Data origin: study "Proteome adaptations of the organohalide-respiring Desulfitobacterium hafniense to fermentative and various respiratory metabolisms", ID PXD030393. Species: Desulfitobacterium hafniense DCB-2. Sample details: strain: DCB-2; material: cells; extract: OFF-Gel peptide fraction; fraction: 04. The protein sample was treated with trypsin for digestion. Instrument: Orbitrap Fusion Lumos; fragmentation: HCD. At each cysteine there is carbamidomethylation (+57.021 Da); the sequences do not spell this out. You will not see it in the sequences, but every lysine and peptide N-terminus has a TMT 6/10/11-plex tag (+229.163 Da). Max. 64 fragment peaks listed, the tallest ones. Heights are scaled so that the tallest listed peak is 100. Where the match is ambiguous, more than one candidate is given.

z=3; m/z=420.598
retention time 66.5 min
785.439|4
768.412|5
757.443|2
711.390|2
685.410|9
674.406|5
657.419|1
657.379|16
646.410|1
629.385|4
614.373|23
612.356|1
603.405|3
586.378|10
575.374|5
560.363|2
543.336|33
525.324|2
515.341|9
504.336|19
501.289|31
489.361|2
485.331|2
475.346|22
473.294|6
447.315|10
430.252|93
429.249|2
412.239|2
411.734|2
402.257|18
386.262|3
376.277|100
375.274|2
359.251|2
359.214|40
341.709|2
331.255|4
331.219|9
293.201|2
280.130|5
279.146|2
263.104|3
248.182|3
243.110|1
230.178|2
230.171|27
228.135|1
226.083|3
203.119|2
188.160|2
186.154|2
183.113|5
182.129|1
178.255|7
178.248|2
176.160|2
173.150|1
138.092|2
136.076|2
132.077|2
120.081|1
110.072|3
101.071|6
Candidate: EALNQVK
Reliability: 0.75
Alternatives: EAALAAGAK 0.10
The fragments do not clearly separate these candidates.
Neutral mass: 1258.772 Da
Ion assignments (best match): y1 at 376.28 | b2 at 430.25 | b1 at 359.21 | b3 at 543.34 | intact tag at 230.17 | y2 at 475.35 | a2 at 402.26 | b4 at 657.38 | y3-NH3 at 586.38 | a3 at 515.34 | a1 at 331.22 | Q immonium at 101.07 | b5-NH3 at 768.41 | b5 at 785.44 | a4 at 629.39 | y3 at 603.41 | y1-NH3 at 359.25 | b2-H2O at 412.24 | a5 at 757.44 | b3-H2O at 525.32 | int LN at 228.14 | int NQ at 243.11